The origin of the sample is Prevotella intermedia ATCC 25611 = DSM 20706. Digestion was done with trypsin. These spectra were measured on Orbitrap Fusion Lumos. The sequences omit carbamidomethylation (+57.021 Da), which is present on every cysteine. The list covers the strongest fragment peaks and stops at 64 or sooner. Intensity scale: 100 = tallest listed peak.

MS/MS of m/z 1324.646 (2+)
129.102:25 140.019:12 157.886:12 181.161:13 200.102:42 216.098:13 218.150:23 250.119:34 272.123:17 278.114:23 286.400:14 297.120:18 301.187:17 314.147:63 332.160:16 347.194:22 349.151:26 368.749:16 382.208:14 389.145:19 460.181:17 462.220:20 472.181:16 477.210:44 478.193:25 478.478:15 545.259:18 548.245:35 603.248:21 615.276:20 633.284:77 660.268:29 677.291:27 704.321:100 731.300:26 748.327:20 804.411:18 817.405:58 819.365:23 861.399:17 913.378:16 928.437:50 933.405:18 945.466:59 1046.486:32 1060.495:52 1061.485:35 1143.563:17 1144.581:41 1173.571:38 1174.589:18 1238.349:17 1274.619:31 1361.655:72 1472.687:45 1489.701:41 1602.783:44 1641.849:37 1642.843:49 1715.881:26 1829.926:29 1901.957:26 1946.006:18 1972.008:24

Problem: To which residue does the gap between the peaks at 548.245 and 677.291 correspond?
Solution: The residue matching the gap of 129.046 is glutamate (E), residue mass 129.043.

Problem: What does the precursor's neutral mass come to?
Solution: The expression (m/z − 1.00728) × 2 evaluates to 2647.277 Da.

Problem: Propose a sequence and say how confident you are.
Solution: AQNYAEAANLLQSTLDQLAGNDEKA - 0.99

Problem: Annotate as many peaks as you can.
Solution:
m/z 200.102: b2
m/z 216.098: internal QS
m/z 218.150: y2
m/z 250.119: internal NY-28
m/z 272.123: internal AEA
m/z 278.114: internal NY
m/z 297.120: b3-17
m/z 314.147: b3
m/z 347.194: y3
m/z 349.151: internal NYA
m/z 460.181: b4-17
m/z 462.220: y4
m/z 477.210: b4
m/z 478.193: internal NYAE
m/z 548.245: b5
m/z 615.276: y6-18
m/z 633.284: y6
m/z 660.268: b6-17
m/z 677.291: b6
m/z 704.321: y7
m/z 731.300: b7-17
m/z 748.327: b7
m/z 817.405: y8
m/z 819.365: b8
m/z 928.437: y9-17
m/z 933.405: b9
m/z 945.466: y9
m/z 1046.486: b10
m/z 1060.495: y10
m/z 1173.571: y11
m/z 1274.619: y12
m/z 1361.655: y13
m/z 1472.687: y14-17
m/z 1489.701: y14
m/z 1602.783: y15
m/z 1715.881: y16
m/z 1829.926: y17
m/z 1972.008: y19

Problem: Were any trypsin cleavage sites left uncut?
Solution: After K24; 1 in total.

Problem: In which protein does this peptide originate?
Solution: TPR domain protein (CUB97_02315, A0A0S3UIL2), residues 31 to 55; it is shared, with other genes numbering 10.

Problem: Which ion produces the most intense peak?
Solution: That's y7 at m/z 704.321, in other words the last 7 residues (AGNDEKA), charge 1+.